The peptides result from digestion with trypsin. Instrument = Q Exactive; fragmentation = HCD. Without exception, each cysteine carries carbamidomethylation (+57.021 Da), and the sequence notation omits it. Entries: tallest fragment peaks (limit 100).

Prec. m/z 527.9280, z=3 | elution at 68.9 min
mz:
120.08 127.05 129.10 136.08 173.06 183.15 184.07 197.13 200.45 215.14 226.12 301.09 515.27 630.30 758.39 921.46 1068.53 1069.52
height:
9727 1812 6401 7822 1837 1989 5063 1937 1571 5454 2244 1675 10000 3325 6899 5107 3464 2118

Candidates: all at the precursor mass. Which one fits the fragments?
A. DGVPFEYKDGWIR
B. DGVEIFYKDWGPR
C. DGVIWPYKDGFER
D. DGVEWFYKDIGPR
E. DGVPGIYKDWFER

Option B: DGVEIFYKDWGPR.

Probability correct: 0.99
Fragment ions: 515.27: y4 | 630.30: y5 | 758.39: y6 | 921.46: y7 | 1068.53: y8 | 173.06: b2 | 120.08: Imm-F | 136.08: Imm-Y